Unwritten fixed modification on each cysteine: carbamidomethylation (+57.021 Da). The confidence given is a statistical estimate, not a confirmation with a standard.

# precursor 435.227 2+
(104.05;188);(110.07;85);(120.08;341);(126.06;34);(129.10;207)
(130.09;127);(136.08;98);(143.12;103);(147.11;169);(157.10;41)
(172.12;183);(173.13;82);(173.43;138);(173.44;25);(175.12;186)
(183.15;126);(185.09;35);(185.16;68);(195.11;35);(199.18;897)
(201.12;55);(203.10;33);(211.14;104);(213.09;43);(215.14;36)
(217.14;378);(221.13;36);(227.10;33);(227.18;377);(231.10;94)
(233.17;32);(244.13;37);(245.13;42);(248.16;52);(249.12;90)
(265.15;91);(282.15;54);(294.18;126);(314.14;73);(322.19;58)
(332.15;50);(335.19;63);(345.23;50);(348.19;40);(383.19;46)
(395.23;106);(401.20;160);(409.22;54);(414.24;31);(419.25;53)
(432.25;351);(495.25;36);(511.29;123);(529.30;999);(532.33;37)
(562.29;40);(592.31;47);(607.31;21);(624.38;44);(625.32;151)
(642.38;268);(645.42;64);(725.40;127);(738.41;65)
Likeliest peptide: MLTETFK (0.95)
Bonds covered: 5 of 6
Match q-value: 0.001
Observed mass: 868.439 Da
Fragment matches: imm(M) (104.05), imm(F) (120.08), y1-H2O (129.10), y1-NH3 (130.09), y1 (147.11), a2 (217.14), b2 (245.13), y2 (294.18), TET-H2O internal (314.14), TET internal (332.15), y3 (395.23), y5-H2O (607.31), y5 (625.32), y6 (738.41)
Probably co-isolated: IILPPSTK, charge 2, m/z 434.78; its peaks: b2 (227.18), y2 (248.16), y3 (335.19), y4 (432.25), y5 (529.30), y6 (642.38)

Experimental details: Derived from Arabidopsis thaliana. Anti-FLAG affinity purification of Pol V from T87 cells, anion exchange, filter-aided urea/IAA processing, trypsin digestion; C18 nanoLC 60 min gradient, Q Exactive data-dependent top 10 HCD. Sample details: strain: T87 cell line; material: cultured cells; genotype: stably expressing 3xFLAG-10xHis-NRPE1 and GFP; extract: anti-FLAG affinity purified Pol V complex; medium: JPL3 medium. Digestion protease: trypsin. Tandem mass spectra were obtained on Q Exactive by means of HCD fragmentation.